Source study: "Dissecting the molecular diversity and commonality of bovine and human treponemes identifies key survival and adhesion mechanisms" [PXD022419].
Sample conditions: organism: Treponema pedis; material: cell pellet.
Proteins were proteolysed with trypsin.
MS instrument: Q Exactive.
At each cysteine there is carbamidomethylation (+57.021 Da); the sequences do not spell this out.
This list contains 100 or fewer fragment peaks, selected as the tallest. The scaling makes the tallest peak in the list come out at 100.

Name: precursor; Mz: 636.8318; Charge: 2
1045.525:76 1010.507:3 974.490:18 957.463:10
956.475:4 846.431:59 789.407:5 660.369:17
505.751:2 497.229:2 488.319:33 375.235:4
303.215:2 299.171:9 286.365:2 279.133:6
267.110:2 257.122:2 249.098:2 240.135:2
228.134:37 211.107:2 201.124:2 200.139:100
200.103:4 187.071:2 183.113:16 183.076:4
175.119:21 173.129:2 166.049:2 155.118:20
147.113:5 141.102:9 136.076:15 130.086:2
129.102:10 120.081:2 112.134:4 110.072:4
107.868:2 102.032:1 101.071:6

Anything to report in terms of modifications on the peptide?
No reportable modification.

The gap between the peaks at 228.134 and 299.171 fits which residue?
The match is alanine (A): gap 71.037, residue mass 71.037.

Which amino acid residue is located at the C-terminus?
Arginine, R.

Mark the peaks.
175.119 = y1 +R | 375.235 = y3 +TV | 488.319 = y4 +L | 660.369 = y6 +GD | 789.407 = y7 +E | 846.431 = y8 +G | 974.490 = y9 +Q | 1045.525 = y10 +A | 228.134 = b2 +NI | 299.171 = b3 +A | 956.475 = y9-H2O | 957.463 = y9-NH3 | 211.107 = b2-NH3 | 200.139 = a2 | 173.129 = TV-CO internal | 183.113 = TV-H2O internal | 187.071 = GE internal | 200.103 = AQ internal | 201.124 = TV internal | 257.122 = AQG internal | 101.071 = imm Q

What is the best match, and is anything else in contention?
NIAQGEGDLTVR
ID confidence: 99%

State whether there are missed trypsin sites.
No site was missed.